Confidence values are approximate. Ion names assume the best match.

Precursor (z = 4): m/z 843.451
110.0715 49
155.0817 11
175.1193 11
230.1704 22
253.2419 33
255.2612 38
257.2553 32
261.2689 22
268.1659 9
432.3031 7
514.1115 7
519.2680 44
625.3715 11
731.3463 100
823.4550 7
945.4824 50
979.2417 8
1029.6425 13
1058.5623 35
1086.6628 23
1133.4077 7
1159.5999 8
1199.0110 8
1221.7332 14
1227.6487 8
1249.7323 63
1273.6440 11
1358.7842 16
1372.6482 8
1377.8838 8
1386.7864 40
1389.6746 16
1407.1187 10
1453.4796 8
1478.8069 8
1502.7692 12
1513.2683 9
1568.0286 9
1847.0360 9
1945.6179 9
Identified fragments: 110.0715 -> imm H | 155.0817 -> int. PG | 175.1193 -> y1 | 230.1704 -> intact tag | 268.1659 -> int. PGI | 519.2680 -> y4 | 625.3715 -> b8^2 | 731.3463 -> y6 | 945.4824 -> y8 | 1029.6425 -> b6 | 1058.5623 -> y9 | 1086.6628 -> b7 | 1159.5999 -> y10 | 1221.7332 -> a8 | 1249.7323 -> b8 | 1273.6440 -> y11 | 1358.7842 -> a9 | 1386.7864 -> b9
Suggested sequence: [TMT6plex]-NK[TMT6plex]SAGIGYHPGIESIDNTITIPDSWAR
How sure: 90%
Other possibilities: n/a
Elemental formula: C144[13C]8H238N38[15N]2O46; Calculated monoisotopic mass: 3369.7723 Da; Explained intensity: 65%; From protein: Tektin (MGAL_10B037938, A0A8B6HQ37); Organism: Mytilus galloprovincialis; Measured neutral mass: 3369.775 Da; Residues whose order the peaks leave open: N1-I6, P10-D16, T20-I21, P22-D23, S24-A26

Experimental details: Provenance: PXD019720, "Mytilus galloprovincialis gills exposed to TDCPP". Organism(s): Mytilus galloprovincialis. The sample: run type: fraction series; material: gills; mixed conditions: control, solvent control (acetone) and TDCPP 10 µg/L at 7 and 28 days; extract: high pH reversed-phase peptide fraction; fraction: fraction 7. Digestion: trypsin. The peptides were measured on LTQ Orbitrap Elite.